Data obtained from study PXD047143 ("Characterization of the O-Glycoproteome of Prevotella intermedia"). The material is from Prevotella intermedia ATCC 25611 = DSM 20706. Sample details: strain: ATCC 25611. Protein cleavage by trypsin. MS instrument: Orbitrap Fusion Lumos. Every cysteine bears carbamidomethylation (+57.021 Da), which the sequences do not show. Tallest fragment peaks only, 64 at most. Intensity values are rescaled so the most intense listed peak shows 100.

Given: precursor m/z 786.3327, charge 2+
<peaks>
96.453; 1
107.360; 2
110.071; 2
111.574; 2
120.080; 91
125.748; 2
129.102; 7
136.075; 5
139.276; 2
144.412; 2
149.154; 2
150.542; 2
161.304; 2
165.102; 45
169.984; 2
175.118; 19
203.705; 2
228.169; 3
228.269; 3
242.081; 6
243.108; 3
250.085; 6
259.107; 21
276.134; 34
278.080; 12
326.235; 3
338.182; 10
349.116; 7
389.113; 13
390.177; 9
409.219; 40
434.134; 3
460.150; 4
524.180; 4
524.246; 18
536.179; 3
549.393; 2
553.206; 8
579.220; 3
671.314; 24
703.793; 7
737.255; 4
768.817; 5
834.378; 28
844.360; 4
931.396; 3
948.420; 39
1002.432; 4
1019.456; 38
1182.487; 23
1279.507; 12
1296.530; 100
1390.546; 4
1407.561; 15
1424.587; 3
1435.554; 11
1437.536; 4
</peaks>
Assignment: FQNM[Dioxidation]ANYFDAYR (fairly high, 90%)
Mods: dioxidation on M4
Share of listed intensity explained: 79%
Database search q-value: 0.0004
Stretches of unproven order: none
Annotated peaks:
120.080 → F immonium
136.075 → Y immonium
175.118 → y1
243.108 → int QN
250.085 → int NM[Dioxidation]-CO
259.107 → b2-NH3
276.134 → b2
278.080 → int NM[Dioxidation]
338.182 → y2
349.116 → int NM[Dioxidation]A
390.177 → b3
409.219 → y3
524.246 → y4
536.179 → b4-NH3
553.206 → b4
671.314 → y5
703.793 → y11-H2O++
834.378 → y6
931.396 → y7-NH3
948.420 → y7
1002.432 → y8-NH3
1019.456 → y8
1182.487 → y9
1279.507 → y10-NH3
1296.530 → y10
1407.561 → y11-NH3
1424.587 → y11